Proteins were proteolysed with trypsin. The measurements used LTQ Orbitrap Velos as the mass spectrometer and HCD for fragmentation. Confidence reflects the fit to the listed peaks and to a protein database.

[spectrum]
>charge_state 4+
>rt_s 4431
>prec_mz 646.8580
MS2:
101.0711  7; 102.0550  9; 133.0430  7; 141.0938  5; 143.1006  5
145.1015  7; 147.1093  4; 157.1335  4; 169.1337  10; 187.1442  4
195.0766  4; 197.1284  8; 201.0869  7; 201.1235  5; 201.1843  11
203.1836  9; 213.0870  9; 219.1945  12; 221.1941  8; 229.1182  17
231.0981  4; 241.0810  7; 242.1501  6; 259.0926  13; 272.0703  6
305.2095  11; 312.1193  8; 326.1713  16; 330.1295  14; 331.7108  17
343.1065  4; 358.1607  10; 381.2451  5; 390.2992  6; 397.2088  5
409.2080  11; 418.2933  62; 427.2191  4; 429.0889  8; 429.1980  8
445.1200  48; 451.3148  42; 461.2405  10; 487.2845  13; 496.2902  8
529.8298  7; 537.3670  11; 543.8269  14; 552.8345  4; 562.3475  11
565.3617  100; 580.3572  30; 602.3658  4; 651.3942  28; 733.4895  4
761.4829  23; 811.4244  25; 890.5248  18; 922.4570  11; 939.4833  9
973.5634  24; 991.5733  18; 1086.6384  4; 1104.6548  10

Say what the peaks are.
101.0711 = immonium Q, 102.0550 = immonium E, 133.0430 = immonium C(cam), 169.1337 = int(PV-CO), 197.1284 = int(PV), 201.0869 = int(EA), 201.1235 = int(VE-CO), 213.0870 = int(ET-H2O), 229.1182 = int(VE), 231.0981 = int(ET), 241.0810 = int(EE-H2O), 242.1501 = int(IQ), 259.0926 = int(EE), 305.2095 = intact tag, 312.1193 = int(EEA-H2O), 326.1713 = int(PVE), 330.1295 = int(EEA), 358.1607 = int(VEE), 390.2992 = a1, 397.2088 = y4-H2O^2, 418.2933 = b1, 427.2191 = int(PVET), 429.1980 = int(VEEA), 451.3148 = y1, 461.2405 = y5-H2O^2, 537.3670 = a2, 562.3475 = y2-H2O, 565.3617 = b2, 580.3572 = y2, 651.3942 = y3, 733.4895 = a4, 761.4829 = b4, 811.4244 = y4, 890.5248 = b5, 922.4570 = y5-NH3, 939.4833 = y5, 973.5634 = b6-H2O, 991.5733 = b6, 1086.6384 = b7-H2O, 1104.6548 = b7

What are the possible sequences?
[+304.2054]-IFPVETLVEEAIQC[+57.0215]AEK[+304.2054], high, 99%

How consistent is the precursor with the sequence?
Error in ppm: -2.0 (calculated m/z 646.8593).

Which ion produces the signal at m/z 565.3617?
It is b2 at m/z 565.3617: the first 2 residues (IF), charge 1+.

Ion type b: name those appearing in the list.
b1, b2, b4, b5, b6 and b7.

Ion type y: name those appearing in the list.
y1, y2, y3, y4 and y5.